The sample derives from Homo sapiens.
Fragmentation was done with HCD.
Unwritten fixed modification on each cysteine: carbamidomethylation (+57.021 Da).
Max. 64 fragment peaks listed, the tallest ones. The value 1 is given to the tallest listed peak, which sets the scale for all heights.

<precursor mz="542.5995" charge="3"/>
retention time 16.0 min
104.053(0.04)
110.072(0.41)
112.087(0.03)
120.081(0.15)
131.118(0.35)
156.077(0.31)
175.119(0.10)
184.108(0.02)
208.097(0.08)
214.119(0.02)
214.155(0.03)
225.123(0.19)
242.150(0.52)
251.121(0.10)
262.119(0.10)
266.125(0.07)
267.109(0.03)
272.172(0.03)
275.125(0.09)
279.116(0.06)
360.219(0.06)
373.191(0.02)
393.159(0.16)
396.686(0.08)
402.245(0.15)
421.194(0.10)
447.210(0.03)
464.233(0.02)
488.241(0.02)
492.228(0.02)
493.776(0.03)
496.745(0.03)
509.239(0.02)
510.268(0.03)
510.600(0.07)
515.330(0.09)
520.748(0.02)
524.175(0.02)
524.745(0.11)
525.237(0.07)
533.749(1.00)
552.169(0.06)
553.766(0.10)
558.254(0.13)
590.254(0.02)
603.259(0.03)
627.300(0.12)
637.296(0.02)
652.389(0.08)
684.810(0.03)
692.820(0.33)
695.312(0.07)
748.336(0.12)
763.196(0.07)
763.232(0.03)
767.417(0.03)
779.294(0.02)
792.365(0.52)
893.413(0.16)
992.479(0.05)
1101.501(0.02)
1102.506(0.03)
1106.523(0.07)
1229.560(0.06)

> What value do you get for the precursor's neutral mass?
Subtract 1.00728 from the m/z and multiply the result by 3: 1624.777 Da.

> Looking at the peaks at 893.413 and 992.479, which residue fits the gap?
A difference of 99.066 is observed; it matches valine (V), residue mass 99.068.

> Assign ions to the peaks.
y1+	156.077
y3+	421.194
y4+	558.254
y5+	695.312
y6+	792.365
y6++	396.686
y7+	893.413
y7++	447.210
y8+	992.479
y8++	496.745
y9+	1106.523
y9++	553.766
y10++	627.300
y11++	692.820
b2+	242.150
b3+	373.191
y2-H2O+	266.125
y2-NH3+	267.109
y12-NH3++	748.336
b2-NH3+	225.123
a2+	214.155
NV internal	214.119
MF-CO internal	251.121
FN internal	262.119
HH internal	275.125
MF internal	279.116
MFN internal	393.159
MFNV internal	492.228
PHHH internal	509.239
PHHHQ internal	637.296
immonium M	104.053
immonium H	110.072
immonium F	120.081

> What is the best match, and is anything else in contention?
LQMFNVTPHHHQH
Assignment confidence: 0.99